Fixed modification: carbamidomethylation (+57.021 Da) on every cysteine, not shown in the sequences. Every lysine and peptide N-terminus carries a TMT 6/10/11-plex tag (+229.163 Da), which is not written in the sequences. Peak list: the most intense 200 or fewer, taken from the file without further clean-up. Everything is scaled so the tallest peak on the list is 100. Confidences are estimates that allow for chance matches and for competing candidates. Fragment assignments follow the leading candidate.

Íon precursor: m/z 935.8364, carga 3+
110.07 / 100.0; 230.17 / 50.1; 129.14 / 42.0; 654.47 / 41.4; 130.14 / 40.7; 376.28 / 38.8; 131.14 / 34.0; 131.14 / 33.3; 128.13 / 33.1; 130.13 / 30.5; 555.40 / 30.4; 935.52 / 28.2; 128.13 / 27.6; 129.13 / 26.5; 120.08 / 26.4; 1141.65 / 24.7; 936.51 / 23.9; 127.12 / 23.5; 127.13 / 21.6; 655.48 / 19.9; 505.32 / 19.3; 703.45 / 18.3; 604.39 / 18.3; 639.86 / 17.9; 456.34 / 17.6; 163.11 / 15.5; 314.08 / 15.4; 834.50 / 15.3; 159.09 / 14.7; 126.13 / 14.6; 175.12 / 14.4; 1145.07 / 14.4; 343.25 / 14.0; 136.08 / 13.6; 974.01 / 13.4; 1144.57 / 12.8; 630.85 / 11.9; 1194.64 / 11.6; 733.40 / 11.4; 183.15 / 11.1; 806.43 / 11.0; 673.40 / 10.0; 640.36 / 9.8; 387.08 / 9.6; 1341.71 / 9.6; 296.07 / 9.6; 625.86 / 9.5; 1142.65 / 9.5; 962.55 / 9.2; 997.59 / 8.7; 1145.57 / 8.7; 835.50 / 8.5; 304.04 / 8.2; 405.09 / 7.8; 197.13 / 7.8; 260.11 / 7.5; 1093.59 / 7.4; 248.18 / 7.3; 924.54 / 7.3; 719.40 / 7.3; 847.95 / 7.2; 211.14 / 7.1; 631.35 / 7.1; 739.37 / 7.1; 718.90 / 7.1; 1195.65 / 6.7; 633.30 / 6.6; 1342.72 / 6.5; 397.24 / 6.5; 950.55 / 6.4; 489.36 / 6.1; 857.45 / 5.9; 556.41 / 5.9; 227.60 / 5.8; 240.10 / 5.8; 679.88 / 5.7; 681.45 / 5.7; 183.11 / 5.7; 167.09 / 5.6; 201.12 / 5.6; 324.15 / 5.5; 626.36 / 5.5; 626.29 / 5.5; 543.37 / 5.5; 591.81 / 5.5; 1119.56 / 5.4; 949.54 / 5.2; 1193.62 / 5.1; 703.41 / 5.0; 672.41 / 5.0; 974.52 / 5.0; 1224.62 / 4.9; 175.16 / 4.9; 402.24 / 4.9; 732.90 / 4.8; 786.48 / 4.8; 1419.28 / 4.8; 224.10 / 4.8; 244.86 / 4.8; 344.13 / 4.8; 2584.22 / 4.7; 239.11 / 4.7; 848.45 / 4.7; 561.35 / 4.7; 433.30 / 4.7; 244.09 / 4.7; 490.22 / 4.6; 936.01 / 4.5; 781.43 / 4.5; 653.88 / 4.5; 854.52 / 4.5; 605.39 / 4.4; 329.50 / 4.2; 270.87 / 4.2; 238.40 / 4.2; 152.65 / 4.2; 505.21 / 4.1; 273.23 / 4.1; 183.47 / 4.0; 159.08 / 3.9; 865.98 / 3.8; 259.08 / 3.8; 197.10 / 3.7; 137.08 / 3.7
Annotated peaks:
* 110.07 = imm H
* 120.08 = imm F
* 126.13 = tag reporter
* 127.12 = tag reporter
* 127.13 = tag reporter
* 128.13 = tag reporter
* 128.13 = tag reporter
* 129.13 = tag reporter
* 129.14 = tag reporter
* 130.13 = tag reporter
* 130.14 = tag reporter
* 131.14 = tag reporter
* 131.14 = tag reporter
* 159.09 = imm W
* 197.13 = int. VP
* 230.17 = cleaved tag
* 260.11 = int. MQ
* 324.15 = int. HW
* 343.25 = b1
* 344.13 = int. PMD
* 376.28 = y1
* 456.34 = b2
* 505.32 = y2
* 555.40 = b3
* 556.41 = b3 13C
* 604.39 = y3
* 605.39 = y3 13C
* 630.85 = b10-18(2+)
* 631.35 = b10-18(2+) 13C
* 639.86 = b10(2+)
* 640.36 = b10(2+) 13C
* 654.47 = b4
* 655.48 = b4 13C
* 703.45 = y4
* 732.90 = b11(2+)
* 806.43 = b12(2+)
* 834.50 = y5
* 835.50 = y5 13C
* 847.95 = b13-18(2+)
* 848.45 = b13-18(2+) 13C
* 962.55 = y6
* 997.59 = b7
* 1093.59 = y7
* 1141.65 = b9
* 1142.65 = b9 13C
* 1194.64 = y8
* 1341.71 = y9
* 1342.72 = y9 13C
Putative peptide: LLVVPMDGSHWFTMQMVVEK
Certainty: 99%
Molecular formula: C123[13C]8H207N27[15N]2O32S3 | Matched intensity: 64% | Backbone bonds with an ion: 16 of 19 | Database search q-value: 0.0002 | From protein: UDP-glucuronosyltransferase 1A9 (Ugt1a9, Q62452) | Location: 26-45 | Organism: Mus musculus | Neutral mass: 2804.487 Da

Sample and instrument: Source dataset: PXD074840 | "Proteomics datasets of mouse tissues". Biological source: Mus musculus. The digestion used trypsin. Tandem mass spectra were obtained on Orbitrap Exploris 240 by means of HCD fragmentation.